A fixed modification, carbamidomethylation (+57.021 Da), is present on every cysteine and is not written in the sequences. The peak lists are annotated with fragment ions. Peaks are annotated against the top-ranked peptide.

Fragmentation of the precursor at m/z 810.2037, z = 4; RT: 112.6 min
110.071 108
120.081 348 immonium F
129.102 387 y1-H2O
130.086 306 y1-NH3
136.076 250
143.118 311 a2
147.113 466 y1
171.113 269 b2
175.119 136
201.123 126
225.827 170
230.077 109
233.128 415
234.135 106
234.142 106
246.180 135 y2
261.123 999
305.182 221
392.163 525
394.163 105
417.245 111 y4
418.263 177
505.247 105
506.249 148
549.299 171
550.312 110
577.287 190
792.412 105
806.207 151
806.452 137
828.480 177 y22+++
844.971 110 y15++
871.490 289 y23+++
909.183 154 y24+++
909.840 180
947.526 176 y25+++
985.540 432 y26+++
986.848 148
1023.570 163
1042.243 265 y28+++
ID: LGINDIEGQRVLQIAVILRNLSFEEGNVK (probable)
Modifications: none; Formula: C143H241N41O44; Mass error: -0.7 ppm; Matched intensity: 43%; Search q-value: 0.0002; Protein: AT-rich interactive domain-containing protein 2 (ARID2, Q68CP9); Location: 276-304; Species: Homo sapiens; Measured neutral mass: 3236.786 Da

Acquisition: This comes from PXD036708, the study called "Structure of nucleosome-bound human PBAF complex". Sample origin: Homo sapiens. Structural study of the recombinant 13-subunit human PBAF chromatin remodeling complex bound to an in vitro acetylated nucleosome in the ADP-BeF3 state. Cross-linking mass spectrometry of the PBAF-nucleosome complex supported cryo-EM model building; the three runs are repeat injections of one cross-linked sample. Recorded for this sample: strain: Expi293F; material: purified recombinant PBAF complex bound to acetylated nucleosome; treatment: DSS cross-linking with ADP-BeF3. The protease used was trypsin. Acquired on Q Exactive with HCD.